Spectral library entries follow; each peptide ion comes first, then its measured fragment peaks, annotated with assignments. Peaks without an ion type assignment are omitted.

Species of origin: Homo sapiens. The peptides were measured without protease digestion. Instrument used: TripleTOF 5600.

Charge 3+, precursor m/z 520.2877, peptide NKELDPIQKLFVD
120.079 8 F immonium
134.044 18 y1
233.109 11 y2
243.143 9 b2
339.199 7 internal-PIQ
370.245 10 internal-IQK
372.182 12 b3
480.284 12 y8^2
485.278 17 b4
488.325 8 internal-KLFV
582.289 31 b5-H2O
600.298 74 b5
621.361 16 y5
697.359 63 b6
732.409 12 y6-NH3
749.423 100 y6
810.434 12 b7
938.497 7 b8
1179.682 11 b10
1326.778 50 b11
1425.814 51 b12
ID confidence: firm, 99%

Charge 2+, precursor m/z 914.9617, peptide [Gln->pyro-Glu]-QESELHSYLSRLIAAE
136.076 19 Y immonium
679.299 31 a6
707.290 21 b6
759.436 19 y7
805.918 20 b14^2
872.540 20 y8
1035.581 17 y9
1122.607 100 y10
1259.678 23 y11
1313.582 17 b11
1426.690 43 b12
1681.847 25 b15
1828.903 78 p
ID confidence: firm, 99%

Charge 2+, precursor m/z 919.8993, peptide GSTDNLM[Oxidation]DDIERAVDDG
306.094 25 y3
343.129 35 b4-H2O
361.134 25 b4
458.161 27 b5-NH3
475.183 27 b5
571.254 38 b6-NH3
615.258 24 y6-NH3
632.303 31 y6
673.314 20 b12-H2O^2
735.303 24 b7
761.358 51 y7
874.444 48 y8
989.473 28 y9
1061.453 23 b10-NH3
1104.503 63 y10
1187.515 100 y11-CH4SO
1251.530 96 y11
1363.586 54 b12
1648.714 25 b15
ID confidence: firm, 99%

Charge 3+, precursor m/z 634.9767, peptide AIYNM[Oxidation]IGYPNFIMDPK
136.075 24 Y immonium
157.127 18 a2
212.101 46 internal-PN
244.163 100 y2
359.179 35 y3
425.147 28 internal-YNM[Oxidation]
481.233 40 y8^2
490.233 50 y4
603.305 41 y5
718.310 51 internal-PNFIMD
750.405 21 y6
864.427 30 y7
914.451 19 a8
925.430 19 b8-NH3
942.434 46 b8
961.479 81 y8
1153.522 20 b10
1181.580 16 y10
ID confidence: firm, 99%